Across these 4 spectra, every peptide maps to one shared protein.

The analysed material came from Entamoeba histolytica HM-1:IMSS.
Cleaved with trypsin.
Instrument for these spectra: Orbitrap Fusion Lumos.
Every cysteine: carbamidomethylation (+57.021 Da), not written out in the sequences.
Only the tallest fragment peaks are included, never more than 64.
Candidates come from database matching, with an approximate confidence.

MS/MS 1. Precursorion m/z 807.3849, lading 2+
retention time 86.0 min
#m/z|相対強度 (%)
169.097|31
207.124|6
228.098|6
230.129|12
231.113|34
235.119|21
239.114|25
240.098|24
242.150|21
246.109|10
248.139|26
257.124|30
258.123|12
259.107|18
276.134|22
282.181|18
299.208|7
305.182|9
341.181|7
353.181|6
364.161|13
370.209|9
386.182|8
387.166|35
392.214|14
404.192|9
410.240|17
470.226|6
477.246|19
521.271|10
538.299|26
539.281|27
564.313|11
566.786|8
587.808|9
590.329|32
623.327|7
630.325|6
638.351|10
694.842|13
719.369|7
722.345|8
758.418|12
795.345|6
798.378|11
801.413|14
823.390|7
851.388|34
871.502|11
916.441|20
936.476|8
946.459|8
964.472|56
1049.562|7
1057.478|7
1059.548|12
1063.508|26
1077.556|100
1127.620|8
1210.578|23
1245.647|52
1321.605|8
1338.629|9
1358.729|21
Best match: QFQFFDYVFSSAK
Confidence in the match: confident, 99%
Peak labels: 387.166 = b_3-17, 539.281 = y_5, 248.139 = a_2, 1063.508 = y_9, 1210.578 = y_10, 276.134 = b_2, 916.441 = y_8, 259.107 = b_2-17, 392.214 = y_4, 801.413 = y_7, 258.123 = b_2-18, 798.378 = precursor-18^2+, 638.351 = y_6, 246.109 = internal SSA, 521.271 = y_5-18, 1338.629 = y_11, 404.192 = b_3, 305.182 = y_3, 1321.605 = y_11-17, 386.182 = b_3-18, 1057.478 = b_8-18, 228.098 = internal SSA-18, 795.345 = b_6-18

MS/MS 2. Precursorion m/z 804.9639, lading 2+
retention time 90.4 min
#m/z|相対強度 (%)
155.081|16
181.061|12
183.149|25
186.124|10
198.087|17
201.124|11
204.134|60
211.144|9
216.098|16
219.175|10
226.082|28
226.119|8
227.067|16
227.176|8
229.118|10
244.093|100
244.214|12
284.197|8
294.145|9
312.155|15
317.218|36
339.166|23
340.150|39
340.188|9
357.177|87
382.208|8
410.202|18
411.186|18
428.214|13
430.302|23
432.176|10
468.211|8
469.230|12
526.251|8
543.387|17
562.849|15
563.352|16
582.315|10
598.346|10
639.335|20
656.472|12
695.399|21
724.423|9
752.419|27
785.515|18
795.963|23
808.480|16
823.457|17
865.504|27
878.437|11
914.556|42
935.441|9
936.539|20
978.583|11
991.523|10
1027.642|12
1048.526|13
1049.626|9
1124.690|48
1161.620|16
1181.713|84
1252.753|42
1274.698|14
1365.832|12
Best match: QDLAGPIEELLLLGK
Confidence in the match: confident, 99%
Peak labels: 244.093 = b_2, 357.177 = b_3, 1181.713 = y_11, 204.134 = y_2, 1124.690 = y_10, 1252.753 = y_12, 914.556 = y_8, 340.150 = b_3-17, 317.218 = y_3, 226.082 = b_2-18, 183.149 = internal PI-28, 795.963 = precursor-18^2+, 430.302 = y_4, 339.166 = b_3-18, 695.399 = internal PIEELL, 785.515 = y_7, 411.186 = b_4-17, 410.202 = b_4-18, 543.387 = y_5, 1161.620 = b_11-18, 216.098 = a_2, 563.352 = y_10^2+ M+1, 155.081 = internal GP, 227.067 = b_2-17, 562.849 = y_10^2+, 1274.698 = b_12-18, 1048.526 = b_10-18, 428.214 = b_4, 1365.832 = y_13, 469.230 = internal PIEE, 1027.642 = y_9, 656.472 = y_6, 201.124 = internal DL-28, 229.118 = internal DL, 582.315 = internal PIEEL, 186.124 = y_2-18, 211.144 = internal PI, 340.188 = internal PIE, 935.441 = b_9-18, 227.176 = internal LL, 468.211 = b_5-17, 284.197 = internal LLG, 226.119 = internal AGP

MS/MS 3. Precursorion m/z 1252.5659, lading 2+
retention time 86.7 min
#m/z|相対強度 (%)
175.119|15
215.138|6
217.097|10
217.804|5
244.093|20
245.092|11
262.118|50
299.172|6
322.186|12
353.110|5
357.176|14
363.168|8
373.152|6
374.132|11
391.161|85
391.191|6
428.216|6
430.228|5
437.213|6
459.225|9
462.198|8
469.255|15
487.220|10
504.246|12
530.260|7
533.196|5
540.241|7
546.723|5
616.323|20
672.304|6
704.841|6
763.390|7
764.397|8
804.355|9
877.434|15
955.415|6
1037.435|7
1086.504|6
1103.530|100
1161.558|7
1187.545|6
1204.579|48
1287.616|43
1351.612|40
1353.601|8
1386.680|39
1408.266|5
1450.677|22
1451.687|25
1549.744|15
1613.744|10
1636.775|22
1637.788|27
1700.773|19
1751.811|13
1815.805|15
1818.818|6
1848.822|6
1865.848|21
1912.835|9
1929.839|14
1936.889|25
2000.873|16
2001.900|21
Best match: FNEIANDSYVM(ox)TPENFFFFR
Confidence in the match: confident, 99%
Peak labels: 1103.530 = y_8, 391.161 = b_3, 262.118 = b_2, 1204.579 = y_9, 1287.616 = y_10-64, 1351.612 = y_10, 1386.680 = y_11-64, 1637.788 = y_13-64 M+1, 1936.889 = y_16-64, 1451.687 = y_11 M+1, 1450.677 = y_11, 1636.775 = y_13-64, 1865.848 = y_15-64, 244.093 = internal NE, 616.323 = y_4, 1700.773 = y_13, 2000.873 = y_16, 1549.744 = y_12-64, 175.119 = y_1, 469.255 = y_3, 877.434 = y_6, 1815.805 = y_14, 1929.839 = y_15, 357.176 = internal NEI, 1751.811 = y_14-64, 322.186 = y_2, 504.246 = b_4, 374.132 = b_3-17, 245.092 = b_2-17, 487.220 = b_4-17, 1613.744 = y_12, 804.355 = b_7, 363.168 = a_3, 763.390 = y_5, 428.216 = internal NEIA, 1187.545 = y_9-17, 299.172 = internal IAN, 1086.504 = y_8-17, 373.152 = b_3-18

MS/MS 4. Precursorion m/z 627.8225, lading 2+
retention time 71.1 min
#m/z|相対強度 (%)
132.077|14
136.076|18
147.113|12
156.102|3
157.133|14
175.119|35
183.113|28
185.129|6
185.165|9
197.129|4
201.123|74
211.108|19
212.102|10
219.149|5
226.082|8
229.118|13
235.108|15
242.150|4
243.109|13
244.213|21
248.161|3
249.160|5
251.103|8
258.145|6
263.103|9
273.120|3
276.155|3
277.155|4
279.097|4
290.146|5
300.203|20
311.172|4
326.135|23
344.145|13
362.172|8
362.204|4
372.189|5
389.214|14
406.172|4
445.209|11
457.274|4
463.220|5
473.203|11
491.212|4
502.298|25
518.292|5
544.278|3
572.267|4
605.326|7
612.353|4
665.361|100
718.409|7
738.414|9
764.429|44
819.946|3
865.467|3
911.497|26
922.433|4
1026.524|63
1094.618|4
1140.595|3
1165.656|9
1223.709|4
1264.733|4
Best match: EVDFVYIVDR
Confidence in the match: confident, 99%
Peak labels: 665.361 = y_5, 201.123 = a_2, 1026.524 = y_8, 764.429 = y_6, 175.119 = y_1, 911.497 = y_7, 502.298 = y_4, 326.135 = b_3-18, 211.108 = b_2-18, 136.076 = Imm-Y, 235.108 = internal DF-28, 389.214 = y_3, 229.118 = b_2, 344.145 = b_3, 473.203 = b_4-18, 263.103 = internal DF, 362.172 = internal VDF, 249.160 = internal YI-28, 290.146 = y_2, 463.220 = a_4, 372.189 = y_3-17, 277.155 = internal YI, 572.267 = b_5-18, 491.212 = b_4, 273.120 = y_2-17

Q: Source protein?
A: Vacular protein sorting 33A, putative (EHI_135210, C4M107).

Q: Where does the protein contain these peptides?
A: FNEIANDSYVMTPENFFFFR (475-494), EVDFVYIVDR (596-605), QFQFFDYVFSSAK (753-765), QDLAGPIEELLLLGK (773-787).

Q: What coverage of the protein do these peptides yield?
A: 6% of the protein: 58 of 995 residues.